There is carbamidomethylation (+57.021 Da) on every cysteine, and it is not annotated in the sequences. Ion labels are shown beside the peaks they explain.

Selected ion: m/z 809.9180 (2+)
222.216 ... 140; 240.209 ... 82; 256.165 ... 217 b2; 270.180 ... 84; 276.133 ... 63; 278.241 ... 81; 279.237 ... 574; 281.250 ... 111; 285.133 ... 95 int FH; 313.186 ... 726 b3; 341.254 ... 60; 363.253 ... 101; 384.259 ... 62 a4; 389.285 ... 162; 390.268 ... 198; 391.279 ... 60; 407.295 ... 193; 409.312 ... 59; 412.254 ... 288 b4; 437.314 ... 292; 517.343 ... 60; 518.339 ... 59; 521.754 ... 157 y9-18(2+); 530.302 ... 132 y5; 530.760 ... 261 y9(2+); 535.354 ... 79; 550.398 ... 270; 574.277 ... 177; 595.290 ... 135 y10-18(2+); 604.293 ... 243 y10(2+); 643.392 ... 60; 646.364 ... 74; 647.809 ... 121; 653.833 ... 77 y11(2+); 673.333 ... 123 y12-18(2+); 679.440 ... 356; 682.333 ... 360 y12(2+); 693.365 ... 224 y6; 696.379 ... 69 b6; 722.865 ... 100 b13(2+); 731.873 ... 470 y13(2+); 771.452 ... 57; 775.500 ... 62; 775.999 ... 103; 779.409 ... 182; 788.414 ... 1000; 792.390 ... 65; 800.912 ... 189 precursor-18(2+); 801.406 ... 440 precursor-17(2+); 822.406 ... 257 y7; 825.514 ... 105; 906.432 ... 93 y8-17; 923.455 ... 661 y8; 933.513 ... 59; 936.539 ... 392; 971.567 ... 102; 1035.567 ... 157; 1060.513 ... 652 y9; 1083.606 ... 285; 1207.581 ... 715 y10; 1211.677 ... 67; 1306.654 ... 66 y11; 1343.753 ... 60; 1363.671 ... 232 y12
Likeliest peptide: (+43.01)-LVGVFHTEYGALNR
Conf.: near certain
Precursor error: -3.0 ppm; Intensity explained: 53%; Species: Homo sapiens; Order taken from the database: G10-N13

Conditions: The sample under study is from Homo sapiens. Sample details: strain: BT-474; material: cultured breast cancer cells; extract: full proteome, hydrophilic strong anion exchange fractionation; fraction: 11. For digestion, trypsin was used. The spectra were recorded with HCD fragmentation.